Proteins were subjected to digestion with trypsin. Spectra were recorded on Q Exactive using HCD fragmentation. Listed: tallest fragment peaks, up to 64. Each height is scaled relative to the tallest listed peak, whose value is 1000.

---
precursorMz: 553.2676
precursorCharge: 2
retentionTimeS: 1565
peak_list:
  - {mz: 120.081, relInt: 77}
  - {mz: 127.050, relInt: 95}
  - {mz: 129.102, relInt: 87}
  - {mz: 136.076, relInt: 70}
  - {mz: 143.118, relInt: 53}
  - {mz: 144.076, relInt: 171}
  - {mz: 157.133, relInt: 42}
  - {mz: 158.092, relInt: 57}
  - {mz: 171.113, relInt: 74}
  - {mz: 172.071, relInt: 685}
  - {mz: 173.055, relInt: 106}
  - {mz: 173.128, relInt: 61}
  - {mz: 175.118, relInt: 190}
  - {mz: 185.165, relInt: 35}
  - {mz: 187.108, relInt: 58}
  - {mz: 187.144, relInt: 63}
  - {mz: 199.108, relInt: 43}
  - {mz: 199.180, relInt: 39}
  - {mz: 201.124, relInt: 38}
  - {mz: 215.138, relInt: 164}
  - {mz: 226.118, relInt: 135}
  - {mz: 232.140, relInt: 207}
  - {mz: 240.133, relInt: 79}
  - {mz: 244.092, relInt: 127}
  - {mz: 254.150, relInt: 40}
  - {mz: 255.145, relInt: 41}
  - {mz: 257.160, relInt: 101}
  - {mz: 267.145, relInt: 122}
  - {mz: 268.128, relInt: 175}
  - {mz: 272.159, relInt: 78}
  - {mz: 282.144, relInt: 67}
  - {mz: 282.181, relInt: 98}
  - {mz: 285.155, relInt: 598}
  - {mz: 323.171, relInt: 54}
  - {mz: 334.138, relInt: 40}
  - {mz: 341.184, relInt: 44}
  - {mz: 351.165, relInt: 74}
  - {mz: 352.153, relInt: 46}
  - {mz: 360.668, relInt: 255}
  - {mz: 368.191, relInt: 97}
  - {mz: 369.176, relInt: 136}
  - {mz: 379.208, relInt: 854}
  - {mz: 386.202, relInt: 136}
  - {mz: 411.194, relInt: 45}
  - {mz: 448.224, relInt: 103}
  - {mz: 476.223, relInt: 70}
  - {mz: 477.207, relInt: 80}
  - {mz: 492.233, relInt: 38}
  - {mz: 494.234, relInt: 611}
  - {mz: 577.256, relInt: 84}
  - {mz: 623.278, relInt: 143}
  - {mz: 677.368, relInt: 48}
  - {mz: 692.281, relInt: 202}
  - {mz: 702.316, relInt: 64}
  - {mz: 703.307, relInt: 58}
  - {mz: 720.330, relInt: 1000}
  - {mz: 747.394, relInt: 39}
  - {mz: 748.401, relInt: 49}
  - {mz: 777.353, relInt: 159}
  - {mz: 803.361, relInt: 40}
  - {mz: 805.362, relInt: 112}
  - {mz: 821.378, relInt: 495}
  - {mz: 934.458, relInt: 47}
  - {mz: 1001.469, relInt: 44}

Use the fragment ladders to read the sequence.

Neutral mass 1104.521 Da (precursor m/z 553.2676, 2+).

y-ion ladder, read starting at the C-terminus, from H2O plus a proton (19.018):
y1 175.118: +156.100 = R
y3 379.208: +204.090 = possibly F + G
y4 494.234: +115.026 = possibly D
y5 623.278: +129.044 = E
y6 720.330: +97.052 = P
y7 821.378: +101.048 = T
y8 934.458: +113.080 = L/I
Intact peptide (MH+) less the final y ion: 171.07 = possibly G + N

b ions: N-terminus first, starting mass one proton (1.007):
b2 172.071: +171.064 = possibly G + N
b3 285.155: +113.084 = L/I
b4 386.202: +101.047 = T

The steps fix <171.064>LTPE<115.026><204.090>R, where a mass stands for residues that they leave open. Each L may be isoleucine.

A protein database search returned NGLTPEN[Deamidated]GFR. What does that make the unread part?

- NG: calculated 171.064, observed 171.064
- N[Deamidated]: calculated 115.027, observed 115.026
- GF: calculated 204.090, observed 204.090
Peptide mass: 1104.520 Da (calculated).

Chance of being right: 98%
Peak identities:
y6 720.33
y3 379.21
b2 172.07
y4 494.23
b3 285.16
y7 821.38
y6²⁺ 360.67
y1 175.12
b3-NH3 268.13
a2 144.08
int. LT 215.14
y5 623.28
b4 386.20
b4-NH3 369.18
b3-H2O 267.15
int. N[Deamidated]G 173.06
a3 257.16
b4-H2O 368.19
y4-NH3 477.21
int. GLT 272.16
immonium F 120.08
int. GL 171.11
y4-H2O 476.22
y6-H2O 702.32
int. LT-CO 187.14
y6-NH3 703.31
y1-NH3 158.09
int. GL-CO 143.12
y8 934.46
y6-NH3²⁺ 352.15
y7²⁺ 411.19
int. TP 199.11
y7-H2O 803.36
int. GLT-H2O 254.15